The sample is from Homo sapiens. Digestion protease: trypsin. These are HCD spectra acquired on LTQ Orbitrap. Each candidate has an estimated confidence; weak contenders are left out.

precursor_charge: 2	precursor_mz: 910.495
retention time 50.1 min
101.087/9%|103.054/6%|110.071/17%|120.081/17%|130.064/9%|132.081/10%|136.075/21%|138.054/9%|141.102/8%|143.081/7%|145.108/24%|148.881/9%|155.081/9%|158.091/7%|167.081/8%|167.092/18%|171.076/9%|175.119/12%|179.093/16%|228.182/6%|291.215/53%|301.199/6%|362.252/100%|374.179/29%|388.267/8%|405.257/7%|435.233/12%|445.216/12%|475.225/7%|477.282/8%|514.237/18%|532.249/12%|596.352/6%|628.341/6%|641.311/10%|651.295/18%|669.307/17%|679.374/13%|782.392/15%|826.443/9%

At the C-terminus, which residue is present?
Lysine (K)

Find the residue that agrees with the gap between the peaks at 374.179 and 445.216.
Difference 71.037, in line with alanine (A) (residue mass 71.037).

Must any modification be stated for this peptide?
Yes. What should be reported: an iTRAQ 4-plex tag on the N-terminus and an iTRAQ 4-plex tag on K14.

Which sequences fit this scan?
(itraq4)-NDASHLLVFTTDAK(itraq4)
Conf.: 99%
Competing matches: none close

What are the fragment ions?
y1 (291.215), y2 (362.252), y3 (477.282), y5 (679.374), y6 (826.443), b2 (374.179), b3 (445.216), b4 (532.249), b5 (669.307), b6 (782.392), b4-H2O (514.237), b5-H2O (651.295), a5 (641.311), immonium H (110.071), immonium F (120.081), cleaved tag (145.108)

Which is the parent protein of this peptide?
Integrin beta-3 (ITGB3, P05106), residues 266 to 279.